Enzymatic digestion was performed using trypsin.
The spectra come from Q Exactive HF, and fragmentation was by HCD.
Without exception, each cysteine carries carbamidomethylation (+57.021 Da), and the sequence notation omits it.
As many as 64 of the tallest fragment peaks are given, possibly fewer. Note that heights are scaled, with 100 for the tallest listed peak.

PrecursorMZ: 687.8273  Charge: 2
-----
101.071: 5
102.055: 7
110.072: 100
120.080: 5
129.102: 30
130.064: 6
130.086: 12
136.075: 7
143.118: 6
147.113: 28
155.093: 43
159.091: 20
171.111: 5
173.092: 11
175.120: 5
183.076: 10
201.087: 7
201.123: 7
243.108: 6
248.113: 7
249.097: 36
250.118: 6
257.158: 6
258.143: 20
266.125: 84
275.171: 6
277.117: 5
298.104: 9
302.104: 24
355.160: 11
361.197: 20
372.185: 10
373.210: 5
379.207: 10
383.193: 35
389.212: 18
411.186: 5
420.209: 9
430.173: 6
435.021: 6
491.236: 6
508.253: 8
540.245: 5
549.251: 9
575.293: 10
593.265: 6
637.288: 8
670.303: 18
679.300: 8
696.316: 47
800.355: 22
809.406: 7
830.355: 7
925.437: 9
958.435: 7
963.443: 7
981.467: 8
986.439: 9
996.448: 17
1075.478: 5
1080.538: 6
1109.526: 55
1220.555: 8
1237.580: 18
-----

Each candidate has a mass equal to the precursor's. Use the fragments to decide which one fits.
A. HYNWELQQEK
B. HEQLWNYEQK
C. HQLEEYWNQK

Selected: C, HQLEEYWNQK.

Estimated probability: 99%
Interpreted peaks: imm(Q) (101.071) | imm(E) (102.055) | imm(H) (110.072) | y1-18 (129.102) | y1-17 (130.086) | imm(Y) (136.075) | y1 (147.113) | imm(W) (159.091) | internal NQ (243.108) | b2-18 (248.113) | b2-17 (249.097) | y2-17 (258.143) | b2 (266.125) | y2 (275.171) | b3-18 (361.197) | y3-17 (372.185) | b3 (379.207) | y3 (389.212) | b4 (508.253) | y4 (575.293) | b5 (637.288) | b6 (800.355) | a7 (958.435) | b7 (986.439) | y7 (996.448) | y8 (1109.526) | y9-17 (1220.555) | y9 (1237.580)